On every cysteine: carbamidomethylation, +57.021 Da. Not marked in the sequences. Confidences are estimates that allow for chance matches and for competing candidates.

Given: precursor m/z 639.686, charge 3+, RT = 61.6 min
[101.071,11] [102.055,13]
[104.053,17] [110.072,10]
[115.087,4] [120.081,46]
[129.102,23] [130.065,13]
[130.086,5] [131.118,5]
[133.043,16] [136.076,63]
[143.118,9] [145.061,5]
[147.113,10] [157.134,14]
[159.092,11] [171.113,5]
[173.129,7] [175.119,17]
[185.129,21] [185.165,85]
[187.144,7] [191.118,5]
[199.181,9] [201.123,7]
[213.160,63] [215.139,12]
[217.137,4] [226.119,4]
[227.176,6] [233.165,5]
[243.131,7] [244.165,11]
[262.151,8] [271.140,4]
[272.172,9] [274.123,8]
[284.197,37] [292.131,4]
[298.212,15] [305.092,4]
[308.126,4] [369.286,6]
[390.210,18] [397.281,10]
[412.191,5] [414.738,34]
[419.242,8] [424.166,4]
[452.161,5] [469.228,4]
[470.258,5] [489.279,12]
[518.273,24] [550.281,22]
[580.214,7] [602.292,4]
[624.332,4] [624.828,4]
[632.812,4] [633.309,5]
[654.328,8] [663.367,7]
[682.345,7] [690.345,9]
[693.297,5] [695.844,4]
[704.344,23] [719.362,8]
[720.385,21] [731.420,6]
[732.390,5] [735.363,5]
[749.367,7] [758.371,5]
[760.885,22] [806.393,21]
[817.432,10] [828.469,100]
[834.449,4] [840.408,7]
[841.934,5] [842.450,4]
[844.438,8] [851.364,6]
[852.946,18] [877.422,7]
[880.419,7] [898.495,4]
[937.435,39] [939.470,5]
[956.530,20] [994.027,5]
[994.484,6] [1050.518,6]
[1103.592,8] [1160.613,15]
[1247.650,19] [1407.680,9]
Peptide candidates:
* VLALLCSGFQPKVQ[+0.9840]SRL (fairly high)
Calculated mass: 1916.0554 Da | Backbone bonds with an ion: 10 of 16 | Organism: Homo sapiens | Order not shown by the fragments: V1-L2, K12-L17
Marked peaks:
m/z 120.08: imm F
m/z 185.17: a2
m/z 213.16: b2
m/z 284.20: b3
m/z 397.28: b4
m/z 414.74: y7++
m/z 470.26: y8-NH3++
m/z 624.33: y11++
m/z 624.83: y11++ isotope
m/z 695.84: y12-NH3++
m/z 704.34: y12++
m/z 731.42: y6
m/z 760.89: y13++
m/z 817.43: y14++
m/z 828.47: y7
m/z 844.44: y15-NH3++
m/z 852.95: y15++
m/z 956.53: y8
m/z 1103.59: y9
m/z 1160.61: y10
m/z 1247.65: y11
m/z 1407.68: y12

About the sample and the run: The sample under study is from Homo sapiens. The sample: extract: K-GG peptide immunoprecipitation; dose: 15 mg protein input. MS/MS fragmentation: HCD.